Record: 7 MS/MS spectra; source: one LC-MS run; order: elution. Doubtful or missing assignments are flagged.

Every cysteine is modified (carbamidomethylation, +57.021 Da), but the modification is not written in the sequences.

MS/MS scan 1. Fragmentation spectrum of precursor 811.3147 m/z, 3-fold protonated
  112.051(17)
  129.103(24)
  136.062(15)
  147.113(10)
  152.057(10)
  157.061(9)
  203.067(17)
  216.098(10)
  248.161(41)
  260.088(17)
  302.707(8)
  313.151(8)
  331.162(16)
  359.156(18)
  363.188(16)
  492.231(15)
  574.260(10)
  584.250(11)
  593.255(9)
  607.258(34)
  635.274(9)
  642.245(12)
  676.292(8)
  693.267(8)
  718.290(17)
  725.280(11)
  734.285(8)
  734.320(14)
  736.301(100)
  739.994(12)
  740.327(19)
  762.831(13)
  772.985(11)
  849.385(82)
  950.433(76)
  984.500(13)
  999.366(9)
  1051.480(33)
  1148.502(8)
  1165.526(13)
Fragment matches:
m/z 147.113: y1+ +K
m/z 248.161: y2+ +T
m/z 363.188: y3+ +D
m/z 492.231: y4+ +E
m/z 607.258: y5+ +D
m/z 736.301: y6+ +E
m/z 849.385: y7+ +I
m/z 950.433: y8+ +T
m/z 1051.480: y9+ +T
m/z 1165.526: y10+ +N
m/z 203.067: b2+ +SD
m/z 260.088: b3+ +G
m/z 359.156: b4+ +V
m/z 999.366: b9+
m/z 129.103: y1-H2O+
m/z 718.290: y6-H2O+
m/z 1148.502: y10-NH3+
m/z 574.260: y10-H2O++
m/z 642.245: b12-H3PO4++
m/z 331.162: a4+
m/z 216.098: internal-TN
Peptide candidates:
#1 SDGVKES[Phospho]SES[Phospho]TNTTIEDEDTK | weak
#2 SDGVKESS[Phospho]ES[Phospho]TNTTIEDEDTK | very weak
#3 SDGVKES[Phospho]S[Phospho]ESTNTTIEDEDTK | very weak
#4 SDGVKES[Phospho]SEST[Phospho]NTTIEDEDTK | very weak
Positional isomers that this scan does not fully resolve.
Protein: Calcium/calmodulin-dependent protein kinase type II subunit alpha (CAMK2A, Q9UQM7) | Taxon: Homo sapiens

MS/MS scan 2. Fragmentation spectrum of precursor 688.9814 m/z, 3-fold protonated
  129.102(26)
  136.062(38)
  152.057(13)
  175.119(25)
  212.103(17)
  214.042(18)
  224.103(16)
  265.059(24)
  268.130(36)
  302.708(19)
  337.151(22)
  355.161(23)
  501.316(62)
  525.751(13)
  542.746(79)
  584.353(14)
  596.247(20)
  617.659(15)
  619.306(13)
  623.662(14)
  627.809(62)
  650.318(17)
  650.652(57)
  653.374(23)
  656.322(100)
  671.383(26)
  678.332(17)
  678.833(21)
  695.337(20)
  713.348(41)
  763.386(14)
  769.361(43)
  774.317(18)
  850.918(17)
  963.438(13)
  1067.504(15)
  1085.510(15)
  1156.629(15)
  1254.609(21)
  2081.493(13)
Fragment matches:
m/z 175.119: y1+ +R
m/z 501.316: y4+ +PTK
m/z 769.361: y6+ +ST[Phospho]
m/z 1254.609: y11+
m/z 627.809: y11++
m/z 678.332: y12++ +T
m/z 763.386: y14++ +VA
m/z 265.059: b2+ +S[Phospho]P
m/z 584.353: y5-H3PO4+
m/z 671.383: y6-H3PO4+
m/z 1156.629: y11-H3PO4+
m/z 268.130: b3-H3PO4+
m/z 355.161: b4-H3PO4+
m/z 713.348: b8-H3PO4+
m/z 1085.510: b12-H3PO4+
m/z 656.322: precursor-H3PO4+++
m/z 678.833: y12++ iso1
Peptide candidates:
#1 S[Phospho]PTSSVATPSSTIST[Phospho]PTKR | strong
Elemental formula: C79H139N23O37P2 | Monoisotopic mass: 2063.9177 Da | Precursor mass error: +2.2 ppm | Protein: Connector enhancer of kinase suppressor of ras 2 (CNKSR2, Q8WXI2) | Taxon: Homo sapiens

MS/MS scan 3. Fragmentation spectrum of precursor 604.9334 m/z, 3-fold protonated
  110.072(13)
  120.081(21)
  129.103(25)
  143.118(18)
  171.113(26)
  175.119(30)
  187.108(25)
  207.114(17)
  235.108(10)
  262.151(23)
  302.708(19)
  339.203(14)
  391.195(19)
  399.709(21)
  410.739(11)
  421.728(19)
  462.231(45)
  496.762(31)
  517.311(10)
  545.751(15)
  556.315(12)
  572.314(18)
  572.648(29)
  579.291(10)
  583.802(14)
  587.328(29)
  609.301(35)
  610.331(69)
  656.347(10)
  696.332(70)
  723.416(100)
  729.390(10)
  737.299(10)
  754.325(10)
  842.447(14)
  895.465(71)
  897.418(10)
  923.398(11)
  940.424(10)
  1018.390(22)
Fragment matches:
m/z 175.119: y1+ +R
m/z 262.151: y2+ +S
m/z 391.195: y3+ +E
m/z 462.231: y4+ +A
m/z 609.301: y5+ +F
m/z 696.332: y6+ +S
m/z 171.113: b2+ +AV
m/z 1018.390: b9+
m/z 579.291: b6-H3PO4+
m/z 143.118: a2+
m/z 110.072: immonium H
m/z 120.081: immonium F
Peptide candidates:
#1 AVTHTS[Phospho]PEDVSFAESR | strong
#2 AVTHT[Phospho]SPEDVSFAESR | very weak
Positional isomers that this scan does not fully resolve.
Elemental formula: C73H114N21O31P | Monoisotopic mass: 1811.7727 Da | Precursor mass error: +3.1 ppm | Protein: Tubulin-specific chaperone D (TBCD, Q9BTW9) | Taxon: Homo sapiens

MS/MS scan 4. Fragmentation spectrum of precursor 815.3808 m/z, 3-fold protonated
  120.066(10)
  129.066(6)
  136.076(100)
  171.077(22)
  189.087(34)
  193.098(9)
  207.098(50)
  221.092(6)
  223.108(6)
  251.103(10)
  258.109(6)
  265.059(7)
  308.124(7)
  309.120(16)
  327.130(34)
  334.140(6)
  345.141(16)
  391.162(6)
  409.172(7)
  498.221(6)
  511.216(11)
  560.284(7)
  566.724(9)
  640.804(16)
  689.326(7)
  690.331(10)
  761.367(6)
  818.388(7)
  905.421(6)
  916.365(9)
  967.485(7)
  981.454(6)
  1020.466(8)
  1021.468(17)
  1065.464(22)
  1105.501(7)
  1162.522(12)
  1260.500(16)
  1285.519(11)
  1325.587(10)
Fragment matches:
m/z 1065.464: y10+
m/z 818.388: y17++
m/z 640.804: b13++
m/z 690.331: b14++ +V
m/z 327.130: y6-NH3++
m/z 967.485: y10-H3PO4+
Peptide candidates:
#1 REHASIDAQSGAGVPNPSTSAS[Phospho]PK | very weak
#2 REHASIDAQSGAGVPNPS[Phospho]TSASPK | very weak
#3 REHASIDAQSGAGVPNPSTS[Phospho]ASPK | very weak
#4 REHASIDAQSGAGVPNPST[Phospho]SASPK | very weak
Positional isomers that this scan does not fully resolve.

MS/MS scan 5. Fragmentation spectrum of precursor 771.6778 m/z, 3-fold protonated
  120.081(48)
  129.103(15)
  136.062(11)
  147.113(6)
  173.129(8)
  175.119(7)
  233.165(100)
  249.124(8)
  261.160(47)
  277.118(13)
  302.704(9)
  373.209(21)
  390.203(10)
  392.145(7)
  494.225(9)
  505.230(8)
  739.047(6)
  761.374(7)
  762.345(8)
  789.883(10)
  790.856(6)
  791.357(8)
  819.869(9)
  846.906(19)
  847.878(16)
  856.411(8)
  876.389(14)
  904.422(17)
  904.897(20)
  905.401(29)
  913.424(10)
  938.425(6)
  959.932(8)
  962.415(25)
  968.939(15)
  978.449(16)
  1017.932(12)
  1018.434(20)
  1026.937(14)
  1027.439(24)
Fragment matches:
m/z 147.113: y1+ +K
m/z 373.209: y3+ +PE
m/z 938.425: y8+
m/z 762.345: y16++
m/z 790.856: y17++ +G
m/z 847.878: y19++ +GG
m/z 876.389: y20++ +G
m/z 904.897: y21++ +G
m/z 962.415: y22++ +D
m/z 1026.937: y23++ +E
m/z 261.160: b2+ +LF
m/z 390.203: b3+ +E
m/z 505.230: b4+ +D
m/z 129.103: y1-H2O+
m/z 913.424: y22-H3PO4++
m/z 1017.932: y23-H2O++
m/z 233.165: a2+
m/z 249.124: internal-FE-CO
m/z 277.118: internal-FE
m/z 392.145: internal-FED
m/z 120.081: immonium F
m/z 791.357: y17++ iso1
m/z 905.401: y21++ iso1
m/z 1018.434: y23-H2O++ iso1
m/z 1027.439: y23++ iso1
Peptide candidates:
#1 LFEDGGGGGGGSGGGGRPTLSS[Phospho]PEK | moderate
#2 LFEDGGGGGGGSGGGGRPTLS[Phospho]SPEK | very weak
#3 LFEDGGGGGGGSGGGGRPT[Phospho]LSSPEK | very weak
Positional isomers that this scan does not fully resolve.
Protein: SLIT and NTRK-like protein 3 (SLITRK3, O94933) | Taxon: Homo sapiens

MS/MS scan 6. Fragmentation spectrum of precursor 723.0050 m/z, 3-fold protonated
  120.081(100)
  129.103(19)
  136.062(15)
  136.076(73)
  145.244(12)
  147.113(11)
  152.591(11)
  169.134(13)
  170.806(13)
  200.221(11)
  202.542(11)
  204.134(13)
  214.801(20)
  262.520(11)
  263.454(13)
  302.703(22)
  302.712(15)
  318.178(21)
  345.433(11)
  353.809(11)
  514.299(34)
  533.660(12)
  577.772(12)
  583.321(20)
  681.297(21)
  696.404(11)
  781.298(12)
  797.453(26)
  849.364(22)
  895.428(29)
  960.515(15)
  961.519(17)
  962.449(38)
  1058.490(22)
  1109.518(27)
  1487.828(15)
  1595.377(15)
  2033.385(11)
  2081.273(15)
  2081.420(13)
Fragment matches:
m/z 147.113: y1+ +K
m/z 204.134: y2+ +G
m/z 318.178: y3+ +N
m/z 514.299: y5+ +PV
m/z 681.297: y6+ +S[Phospho]
m/z 895.428: y8+ +TL
m/z 1058.490: y9+ +Y
m/z 849.364: b7+
m/z 962.449: b8+ +I
m/z 1109.518: b9+ +F
m/z 129.103: y1-H2O+
m/z 583.321: y6-H3PO4+
m/z 696.404: y7-H3PO4+
m/z 797.453: y8-H3PO4+
m/z 960.515: y9-H3PO4+
m/z 120.081: immonium F
m/z 136.076: immonium Y
m/z 961.519: y9-H3PO4+ iso1
Peptide candidates:
#1 DKPTYDEIFYTLS[Phospho]PVNGK | very strong
Elemental formula: C96H144N21O34P | Monoisotopic mass: 2165.9922 Da | Precursor mass error: +0.4 ppm | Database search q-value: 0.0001 | Protein: EH domain-containing protein 1 (EHD1, Q9H4M9) | Taxon: Homo sapiens

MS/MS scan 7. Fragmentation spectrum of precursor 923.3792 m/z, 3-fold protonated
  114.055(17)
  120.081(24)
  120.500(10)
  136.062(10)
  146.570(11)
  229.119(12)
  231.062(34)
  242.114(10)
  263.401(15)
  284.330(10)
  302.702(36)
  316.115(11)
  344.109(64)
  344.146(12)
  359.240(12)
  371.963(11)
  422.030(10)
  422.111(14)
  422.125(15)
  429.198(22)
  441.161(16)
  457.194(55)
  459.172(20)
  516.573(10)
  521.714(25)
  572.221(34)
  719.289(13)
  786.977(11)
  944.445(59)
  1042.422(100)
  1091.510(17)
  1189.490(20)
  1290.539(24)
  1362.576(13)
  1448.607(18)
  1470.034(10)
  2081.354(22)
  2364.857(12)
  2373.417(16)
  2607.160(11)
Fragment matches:
m/z 359.240: y3+ +ALR
m/z 1042.422: y8+
m/z 521.714: y8++
m/z 1189.490: y9+ +F
m/z 1290.539: y10+ +T
m/z 1448.607: y12+ +SA
m/z 114.055: b1+ +[Acetyl]-A
m/z 344.109: b3+ +DD
m/z 457.194: b4+ +L
m/z 572.221: b5+ +D
m/z 719.289: b6+ +F
m/z 944.445: y8-H3PO4+
m/z 1091.510: y9-H3PO4+
m/z 316.115: a3+
m/z 429.198: a4+
m/z 229.119: internal-DL
m/z 231.062: internal-DD
m/z 344.146: internal-DDL
m/z 459.172: internal-DDLD
m/z 120.081: immonium F
Peptide candidates:
#1 [Acetyl]-ADDLDFETGDAGASATFPMQCS[Phospho]ALR | strong
Elemental formula: C112H171N30O46PS2 | Monoisotopic mass: 2767.1143 Da | Precursor mass error: +0.5 ppm | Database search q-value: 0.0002

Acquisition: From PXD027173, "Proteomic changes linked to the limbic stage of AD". The sample material stems from Homo sapiens. The sample: material: brain tissue, hippocampal formation; clinical group: Alzheimer's disease (Braak stage III-IV); extract: Fe(III)-IMAC phosphopeptide enrichment. The protease here was trypsin. The instrument was Q Exactive HF, and the fragmentation method was HCD.